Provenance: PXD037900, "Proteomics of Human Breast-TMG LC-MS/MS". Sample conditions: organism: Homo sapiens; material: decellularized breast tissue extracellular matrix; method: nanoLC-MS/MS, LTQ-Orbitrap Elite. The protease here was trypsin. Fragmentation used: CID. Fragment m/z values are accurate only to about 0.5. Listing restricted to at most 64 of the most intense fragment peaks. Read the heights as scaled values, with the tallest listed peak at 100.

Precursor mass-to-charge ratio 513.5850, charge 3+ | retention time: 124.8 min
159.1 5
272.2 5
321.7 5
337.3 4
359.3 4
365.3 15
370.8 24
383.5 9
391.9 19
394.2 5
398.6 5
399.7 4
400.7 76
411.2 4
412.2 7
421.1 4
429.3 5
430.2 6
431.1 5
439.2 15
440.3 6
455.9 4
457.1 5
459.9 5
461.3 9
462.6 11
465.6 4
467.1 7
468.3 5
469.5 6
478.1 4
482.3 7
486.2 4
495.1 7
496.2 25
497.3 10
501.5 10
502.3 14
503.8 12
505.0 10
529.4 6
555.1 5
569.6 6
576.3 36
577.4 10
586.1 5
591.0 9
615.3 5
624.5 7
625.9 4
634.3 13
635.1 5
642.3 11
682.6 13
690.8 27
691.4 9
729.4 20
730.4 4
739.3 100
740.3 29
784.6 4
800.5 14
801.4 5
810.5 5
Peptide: SALSAANNAYDSVQK
Assignment confidence: very strong, 99%
PTMs: none; Formula: C64H103N19O25; Theoretical neutral mass: 1537.7372 Da; Mass error: -2.6 ppm; Intensity explained: 59%; Neutral mass: 1537.733 Da; Stretches of unproven order: S1-A2, A6-N7, S12-K15
Peak labels:
159.1 5 b2
272.2 5 b3
321.7 5 ?
337.3 4 ?
359.3 4 b4
365.3 15 b8²⁺
370.8 24 ?
383.5 9 ?
391.9 19 b9-H2O²⁺
394.2 5 ?
398.6 5 ?
399.7 4 ?
400.7 76 b9²⁺
411.2 4 ?
412.2 7 b5-H2O
421.1 4 ?
429.3 5 ?
430.2 6 b5
431.1 5 ?
439.2 15 ?
440.3 6 ?
455.9 4 ?
457.1 5 ?
459.9 5 ?
461.3 9 y4
462.6 11 y8²⁺
465.6 4 ?
467.1 7 ?
468.3 5 ?
469.5 6 ?
478.1 4 ?
482.3 7 ?
486.2 4 ?
495.1 7 ?
496.2 25 ?
497.3 10 ?
501.5 10 ?
502.3 14 ?
503.8 12 ?
505.0 10 ?
529.4 6 ?
555.1 5 ?
569.6 6 ?
576.3 36 y5
577.4 10 y5+i
586.1 5 ?
591.0 9 y11²⁺
615.3 5 b7
624.5 7 ?
625.9 4 ?
634.3 13 y12²⁺
635.1 5 ?
642.3 11 ?
682.6 13 ?
690.8 27 y13²⁺
691.4 9 ?
729.4 20 b8
730.4 4 b8+i
739.3 100 y6
740.3 29 y6+i
784.6 4 ?
800.5 14 b9
801.4 5 b9+i
810.5 5 y7